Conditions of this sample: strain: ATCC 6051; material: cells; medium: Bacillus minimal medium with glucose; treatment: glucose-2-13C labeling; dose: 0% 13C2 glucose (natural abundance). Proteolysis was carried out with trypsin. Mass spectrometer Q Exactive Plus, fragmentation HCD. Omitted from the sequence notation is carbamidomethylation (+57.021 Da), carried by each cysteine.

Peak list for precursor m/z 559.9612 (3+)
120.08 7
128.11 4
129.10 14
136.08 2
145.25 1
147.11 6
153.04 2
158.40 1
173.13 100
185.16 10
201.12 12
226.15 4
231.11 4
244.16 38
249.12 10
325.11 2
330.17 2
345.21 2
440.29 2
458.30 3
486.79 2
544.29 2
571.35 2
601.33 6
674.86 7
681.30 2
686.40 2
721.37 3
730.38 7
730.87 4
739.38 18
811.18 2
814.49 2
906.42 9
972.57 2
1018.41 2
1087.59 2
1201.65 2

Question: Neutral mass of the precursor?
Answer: A neutral mass of 1676.862 Da follows from (m/z − 1.00728) × 3.

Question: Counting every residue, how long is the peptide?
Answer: Length: 15 residues.

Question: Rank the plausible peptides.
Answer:
- SIEFNDGTKLDLTPK (confidence 0.99)

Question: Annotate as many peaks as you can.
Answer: {"imm(F)": 120.08, "y1-H2O": 129.10, "y1": 147.11, "a2": 173.13, "b2": 201.12, "y2-H2O": 226.15, "y2": 244.16, "b3": 330.17, "y3": 345.21, "y4-H2O": 440.29, "y4": 458.30, "y9 2+": 486.79, "y10 2+": 544.29, "y11 2+": 601.33, "y12 2+": 674.86, "y6": 686.40, "y13-H2O 2+": 730.38, "y13-NH3 2+": 730.87, "y13 2+": 739.38, "y7": 814.49, "y9": 972.57, "y10": 1087.59, "y11": 1201.65}